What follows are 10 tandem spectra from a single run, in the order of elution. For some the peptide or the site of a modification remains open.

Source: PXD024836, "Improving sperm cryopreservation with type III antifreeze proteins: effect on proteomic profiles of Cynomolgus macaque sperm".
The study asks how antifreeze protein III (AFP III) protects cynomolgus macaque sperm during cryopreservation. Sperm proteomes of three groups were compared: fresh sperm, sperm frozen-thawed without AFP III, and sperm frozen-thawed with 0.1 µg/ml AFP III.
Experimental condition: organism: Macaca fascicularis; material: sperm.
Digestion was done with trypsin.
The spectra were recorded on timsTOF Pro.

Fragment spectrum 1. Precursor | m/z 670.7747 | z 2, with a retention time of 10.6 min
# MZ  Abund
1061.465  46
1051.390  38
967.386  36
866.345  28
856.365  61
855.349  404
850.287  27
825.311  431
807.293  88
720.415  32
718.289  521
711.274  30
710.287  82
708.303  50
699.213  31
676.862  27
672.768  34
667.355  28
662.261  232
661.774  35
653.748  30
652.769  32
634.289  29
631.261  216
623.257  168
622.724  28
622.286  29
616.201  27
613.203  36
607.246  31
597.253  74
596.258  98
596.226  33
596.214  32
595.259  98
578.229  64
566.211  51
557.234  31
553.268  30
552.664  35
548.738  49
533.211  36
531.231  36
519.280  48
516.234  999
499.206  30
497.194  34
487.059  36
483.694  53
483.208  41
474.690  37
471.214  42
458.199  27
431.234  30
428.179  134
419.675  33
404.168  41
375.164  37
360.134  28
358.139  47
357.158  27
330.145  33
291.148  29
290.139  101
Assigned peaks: 290.139 = y2 | 330.145 = a3 | 358.139 = b3 | 428.179 = y7^2 | 483.694 = y8-NH3^2 | 499.206 = y4-NH3 | 516.234 = y4 | 595.259 = a5 | 623.257 = b5 | 631.261 = y5 | 661.774 = p-H2O^2 | 662.261 = p-NH3^2 | 710.287 = b6 | 718.289 = y6 | 807.293 = b7-H2O | 825.311 = b7 | 855.349 = y7
Top hit: C(pyrocam)TLQHSDPEDR
Probability correct: 75%
Not ruled out: another sequence or form (25%)

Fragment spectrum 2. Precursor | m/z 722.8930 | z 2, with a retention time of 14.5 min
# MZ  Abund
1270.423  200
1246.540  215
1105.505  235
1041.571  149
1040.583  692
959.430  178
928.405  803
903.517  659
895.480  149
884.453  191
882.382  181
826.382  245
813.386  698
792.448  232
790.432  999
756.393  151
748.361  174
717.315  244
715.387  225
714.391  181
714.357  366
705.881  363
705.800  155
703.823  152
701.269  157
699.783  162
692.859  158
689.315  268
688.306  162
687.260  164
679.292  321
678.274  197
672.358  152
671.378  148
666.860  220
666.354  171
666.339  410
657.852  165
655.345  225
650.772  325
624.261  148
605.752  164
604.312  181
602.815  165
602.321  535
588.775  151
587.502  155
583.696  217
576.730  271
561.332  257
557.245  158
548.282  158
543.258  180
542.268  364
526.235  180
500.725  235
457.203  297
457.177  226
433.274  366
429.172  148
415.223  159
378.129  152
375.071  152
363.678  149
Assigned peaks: 415.223 = int. QTKG | 433.274 = y4 | 542.268 = b4 | 548.282 = b9-H2O^2 | 561.332 = y5 | 602.321 = y10^2 | 655.345 = b5 | 657.852 = y11-NH3^2 | 666.354 = y11^2 | 666.860 = y11^2 iso1 | 671.378 = y6-H2O | 672.358 = y6-NH3 | 714.391 = p-NH3^2 | 756.393 = b6 | 790.432 = y7 | 884.453 = b7 | 903.517 = y8 | 1040.583 = y9
Top hit: IQYHLTQQTKGK
Probability correct: 99%

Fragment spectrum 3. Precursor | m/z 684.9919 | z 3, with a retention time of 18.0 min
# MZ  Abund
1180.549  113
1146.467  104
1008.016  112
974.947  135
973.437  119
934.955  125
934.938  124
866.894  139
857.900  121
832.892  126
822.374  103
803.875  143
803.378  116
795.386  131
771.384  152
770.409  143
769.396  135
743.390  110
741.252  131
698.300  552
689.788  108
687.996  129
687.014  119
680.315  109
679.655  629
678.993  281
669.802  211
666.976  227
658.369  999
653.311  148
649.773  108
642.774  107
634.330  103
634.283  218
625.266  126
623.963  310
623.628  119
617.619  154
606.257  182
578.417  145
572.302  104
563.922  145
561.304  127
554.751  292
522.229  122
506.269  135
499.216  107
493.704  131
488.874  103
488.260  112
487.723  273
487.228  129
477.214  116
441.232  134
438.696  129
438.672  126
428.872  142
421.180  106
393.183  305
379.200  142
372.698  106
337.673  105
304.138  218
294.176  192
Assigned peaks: 304.138 = b3-H2O | 393.183 = b4 | 441.232 = int. PLTE | 487.228 = b9^2 | 625.266 = b11-H2O^2 | 634.283 = b11^2 | 634.330 = b6 | 658.369 = y6 | 678.993 = p-H2O^3 | 689.788 = b12-NH3^2 | 698.300 = b12^2 | 743.390 = a7 | 769.396 = y7-NH3 | 771.384 = b7 | 803.378 = b14^2 | 803.875 = b14^2 iso1 | 822.374 = y14-NH3^2 | 857.900 = y15-NH3^2 | 934.955 = y16^2 | 973.437 = b9
Top hit: PSHAQLHSDYMQPLTEAK
Probability correct: 90%

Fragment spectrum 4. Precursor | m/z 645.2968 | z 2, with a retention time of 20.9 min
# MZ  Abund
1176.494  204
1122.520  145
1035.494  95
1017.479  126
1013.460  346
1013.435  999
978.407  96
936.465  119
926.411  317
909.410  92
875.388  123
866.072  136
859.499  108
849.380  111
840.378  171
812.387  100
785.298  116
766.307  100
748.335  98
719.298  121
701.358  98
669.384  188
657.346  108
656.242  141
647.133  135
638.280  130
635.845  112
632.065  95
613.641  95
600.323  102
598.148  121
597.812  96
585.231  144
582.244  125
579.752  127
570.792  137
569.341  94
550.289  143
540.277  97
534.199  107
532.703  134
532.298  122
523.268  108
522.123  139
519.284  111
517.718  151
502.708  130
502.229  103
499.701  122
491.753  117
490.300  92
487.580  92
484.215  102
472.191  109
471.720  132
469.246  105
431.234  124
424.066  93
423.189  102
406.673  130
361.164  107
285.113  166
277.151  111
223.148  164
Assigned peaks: 277.151 = b2 | 550.289 = y4 | 579.752 = y10-H2O^2 | 926.411 = y8 | 1013.460 = y9 | 1176.494 = y10
Top hit: IYSSDSSFEVR
Probability correct: 75%
Not ruled out: another sequence or form (25%)

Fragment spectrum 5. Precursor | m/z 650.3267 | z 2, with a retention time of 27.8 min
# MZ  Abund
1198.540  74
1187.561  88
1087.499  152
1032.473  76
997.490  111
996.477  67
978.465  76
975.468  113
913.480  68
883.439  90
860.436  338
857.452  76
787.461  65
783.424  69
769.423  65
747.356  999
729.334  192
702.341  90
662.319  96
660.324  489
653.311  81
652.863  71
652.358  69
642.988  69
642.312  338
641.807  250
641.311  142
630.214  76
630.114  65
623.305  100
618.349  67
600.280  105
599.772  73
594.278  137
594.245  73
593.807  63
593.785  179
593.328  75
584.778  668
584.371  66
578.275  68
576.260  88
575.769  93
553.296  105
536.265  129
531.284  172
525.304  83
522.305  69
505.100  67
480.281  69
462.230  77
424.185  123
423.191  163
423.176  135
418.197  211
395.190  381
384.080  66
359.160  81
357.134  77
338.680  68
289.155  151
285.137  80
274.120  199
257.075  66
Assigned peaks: 289.155 = y2 | 418.197 = y3 | 423.191 = b4-NH3 | 531.284 = y4 | 536.265 = b5-NH3 | 553.296 = b5 | 584.778 = y10-H2O^2 | 593.785 = y10^2 | 623.305 = b6-NH3 | 641.311 = p-H2O^2 | 641.807 = p-NH3^2 | 642.312 = y5-H2O | 660.324 = y5 | 729.334 = y6-H2O | 747.356 = y6 | 860.436 = y7 | 975.468 = y8
Top hit: LQT(-h2o)DISELENR
Probability correct: 80%
Not ruled out: another sequence or form (20%)

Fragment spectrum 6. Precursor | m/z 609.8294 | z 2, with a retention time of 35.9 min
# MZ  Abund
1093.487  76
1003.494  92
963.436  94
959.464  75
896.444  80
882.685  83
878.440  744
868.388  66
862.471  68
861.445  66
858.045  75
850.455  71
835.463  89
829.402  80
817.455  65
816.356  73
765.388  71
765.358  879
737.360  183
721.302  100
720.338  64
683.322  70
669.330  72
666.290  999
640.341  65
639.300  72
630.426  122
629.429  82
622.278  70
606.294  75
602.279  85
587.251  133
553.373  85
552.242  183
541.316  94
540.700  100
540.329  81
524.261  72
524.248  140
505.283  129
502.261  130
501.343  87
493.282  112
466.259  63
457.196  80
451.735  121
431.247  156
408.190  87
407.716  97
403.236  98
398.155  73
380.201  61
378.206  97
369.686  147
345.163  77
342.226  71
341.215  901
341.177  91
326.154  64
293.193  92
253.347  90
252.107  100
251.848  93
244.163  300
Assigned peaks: 244.163 = y2 | 252.107 = int. HN | 341.215 = y3 | 431.247 = y8^2 | 552.242 = b5 | 553.373 = y5 | 666.290 = b6 | 737.360 = a7 | 765.358 = b7 | 878.440 = b8
Top hit: Q(-nh3)VFGHNVIPPK
Probability correct: 25%
Not ruled out: another sequence or form (75%)

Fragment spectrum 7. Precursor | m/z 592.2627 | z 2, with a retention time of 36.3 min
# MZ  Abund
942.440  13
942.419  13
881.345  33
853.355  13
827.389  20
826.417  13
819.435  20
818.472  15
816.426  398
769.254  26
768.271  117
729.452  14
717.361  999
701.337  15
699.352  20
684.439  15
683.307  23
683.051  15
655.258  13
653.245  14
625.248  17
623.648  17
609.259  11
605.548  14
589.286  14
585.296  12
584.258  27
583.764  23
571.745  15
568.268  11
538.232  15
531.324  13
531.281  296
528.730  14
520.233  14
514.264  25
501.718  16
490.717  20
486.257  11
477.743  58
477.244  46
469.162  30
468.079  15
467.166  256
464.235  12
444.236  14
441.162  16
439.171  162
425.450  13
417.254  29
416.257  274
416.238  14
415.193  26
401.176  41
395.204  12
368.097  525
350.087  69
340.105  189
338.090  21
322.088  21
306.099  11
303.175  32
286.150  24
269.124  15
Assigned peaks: 286.150 = y3-NH3 | 303.175 = y3 | 340.105 = a3 | 350.087 = b3-H2O | 368.097 = b3 | 401.176 = int. VWD | 415.193 = int. WDI | 416.257 = y4 | 439.171 = a4 | 467.166 = b4 | 477.244 = y8^2 | 514.264 = y5-NH3 | 531.281 = y5 | 538.232 = int. HVWD | 625.248 = a5 | 653.245 = b5 | 699.352 = y6-H2O | 717.361 = y6 | 768.271 = b6 | 816.426 = y7 | 853.355 = a7 | 881.345 = b7
Top hit: C(pyrocam)SHVWDIAGR
Probability correct: 75%
Not ruled out: another sequence or form (25%)

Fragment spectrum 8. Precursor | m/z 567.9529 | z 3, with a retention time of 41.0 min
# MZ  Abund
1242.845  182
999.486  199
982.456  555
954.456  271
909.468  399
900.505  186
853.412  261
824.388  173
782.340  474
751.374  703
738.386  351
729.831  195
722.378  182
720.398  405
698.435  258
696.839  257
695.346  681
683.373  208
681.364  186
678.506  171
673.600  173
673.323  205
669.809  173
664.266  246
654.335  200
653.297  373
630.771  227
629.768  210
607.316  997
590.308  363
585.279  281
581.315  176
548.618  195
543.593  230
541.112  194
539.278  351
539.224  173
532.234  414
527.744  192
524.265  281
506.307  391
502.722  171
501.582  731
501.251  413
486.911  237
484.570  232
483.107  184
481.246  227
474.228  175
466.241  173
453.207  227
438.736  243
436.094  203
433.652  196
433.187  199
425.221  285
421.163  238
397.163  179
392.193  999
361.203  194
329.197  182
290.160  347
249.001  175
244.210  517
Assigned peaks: 425.221 = y7^2 | 539.278 = b10-H2O^2 | 590.308 = y10^2 | 607.316 = y5 | 654.335 = y11^2 | 720.398 = y6 | 853.412 = b8 | 954.456 = a9 | 982.456 = b9
Top hit: GSHIQSDKEIDAFVR
Probability correct: 40%
Not ruled out: another sequence or form (60%)

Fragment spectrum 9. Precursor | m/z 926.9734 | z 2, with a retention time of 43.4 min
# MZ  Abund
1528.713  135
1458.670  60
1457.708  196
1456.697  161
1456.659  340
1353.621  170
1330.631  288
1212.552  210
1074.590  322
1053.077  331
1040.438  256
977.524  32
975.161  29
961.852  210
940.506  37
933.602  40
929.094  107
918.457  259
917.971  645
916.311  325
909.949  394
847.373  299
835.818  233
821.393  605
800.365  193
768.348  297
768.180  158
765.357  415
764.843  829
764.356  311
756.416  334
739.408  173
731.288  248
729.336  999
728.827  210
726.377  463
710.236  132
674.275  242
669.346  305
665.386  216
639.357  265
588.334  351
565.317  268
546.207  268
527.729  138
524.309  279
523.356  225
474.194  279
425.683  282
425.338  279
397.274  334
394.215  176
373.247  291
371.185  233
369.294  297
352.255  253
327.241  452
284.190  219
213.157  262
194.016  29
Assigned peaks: 213.157 = b2 | 394.215 = y3-NH3 | 397.274 = b4 | 474.194 = int. PFDN | 639.357 = y5 | 726.377 = y6 | 728.827 = y12^2 | 731.288 = int. PFDNEQ | 756.416 = b7 | 764.356 = y13^2 | 917.971 = p-H2O^2 | 918.457 = p-NH3^2 | 1212.552 = y10 | 1456.697 = y12 | 1457.708 = y12 iso1
Top hit: VILAPFDNEQSDLVHR
Probability correct: 75%
Not ruled out: another sequence or form (25%)

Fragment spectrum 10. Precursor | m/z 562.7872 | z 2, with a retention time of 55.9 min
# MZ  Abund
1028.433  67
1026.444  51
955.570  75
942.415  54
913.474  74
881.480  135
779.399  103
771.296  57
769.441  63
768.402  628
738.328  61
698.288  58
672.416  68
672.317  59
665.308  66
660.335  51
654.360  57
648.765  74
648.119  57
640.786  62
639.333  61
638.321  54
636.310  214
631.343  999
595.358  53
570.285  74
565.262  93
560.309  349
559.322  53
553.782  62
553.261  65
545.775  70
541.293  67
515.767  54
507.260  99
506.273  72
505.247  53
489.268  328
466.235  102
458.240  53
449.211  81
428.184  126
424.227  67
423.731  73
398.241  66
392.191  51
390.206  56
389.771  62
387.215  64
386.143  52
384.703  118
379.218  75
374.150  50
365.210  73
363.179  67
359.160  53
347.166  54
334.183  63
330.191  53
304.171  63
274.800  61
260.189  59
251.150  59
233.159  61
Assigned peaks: 384.703 = y8^2 | 390.206 = y4 | 489.268 = y5 | 553.782 = p-H2O^2 | 560.309 = y6 | 565.262 = b5 | 631.343 = y7 | 636.310 = b6 | 768.402 = y8 | 881.480 = y9
Top hit: DQLHAAVGASR
Probability correct: 99%